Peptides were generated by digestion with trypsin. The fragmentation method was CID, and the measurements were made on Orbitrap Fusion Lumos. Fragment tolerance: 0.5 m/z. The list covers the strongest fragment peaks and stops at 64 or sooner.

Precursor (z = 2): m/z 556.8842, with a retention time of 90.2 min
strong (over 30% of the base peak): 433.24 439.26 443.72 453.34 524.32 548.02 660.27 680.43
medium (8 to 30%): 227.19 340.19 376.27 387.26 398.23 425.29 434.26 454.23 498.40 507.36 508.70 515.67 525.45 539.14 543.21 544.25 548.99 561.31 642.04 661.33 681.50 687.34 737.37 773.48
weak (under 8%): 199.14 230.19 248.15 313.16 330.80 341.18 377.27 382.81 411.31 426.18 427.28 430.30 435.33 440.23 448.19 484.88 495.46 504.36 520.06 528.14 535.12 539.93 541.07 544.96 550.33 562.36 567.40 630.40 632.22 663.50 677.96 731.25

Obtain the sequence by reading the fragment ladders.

The neutral mass calculated from the precursor m/z 556.8842 and charge 2+ is 1111.754 Da.

y-ion ladder, read starting at the C-terminus, from H2O plus a proton (19.018):
y1 376.27: +357.25 = K(+229.16)
y2 433.24: +56.97 = G
y3 561.31: +128.07 = Q
y4 660.27: +98.96 = V
y5 773.48: +113.21 = L/I
The gap from the last y ion to the whole peptide (MH+) is 339.28, which corresponds to a gap that this step does not resolve

From a start of one proton (1.007), the b ions read from the N-terminal end:
b2 227.19: +226.18 = a mass that would fit E + P, or L/I + L/I
b3 340.19: +113.00 = L/I
b4 453.34: +113.15 = L/I
b6 680.43: +227.09 = a mass that would fit A + R, or L/I + N, or Q + V
b7 737.37: +56.94 = G
Spacing between the final b ion and MH+ minus water: 357.38 = K(+229.16)

Reading, N- to C-terminus: <226.18>LLVQGK(tmt) (unresolved stretches are given as masses). I and L are not distinguished.

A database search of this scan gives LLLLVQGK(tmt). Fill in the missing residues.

226.18 Da is LL, whose residues add up to 226.168.
Its calculated mass is 1111.753 Da, and the precursor gives 1111.754.

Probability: 99%
Fragment matches: 199.14 a2; 227.19 b2; 340.19 b3; 376.27 y1; 377.27 y1 iso1; 387.26 y5(2+); 425.29 a4; 433.24 y2; 434.26 y2 iso1; 443.72 y6(2+); 453.34 b4; 454.23 b4 iso1; 543.21 y3-H2O; 544.25 y3-NH3; 548.02 precursor-H2O(2+); 561.31 y3; 562.36 y3 iso1; 660.27 y4; 661.33 y4 iso1; 663.50 b6-NH3; 680.43 b6; 681.50 b6 iso1; 737.37 b7; 773.48 y5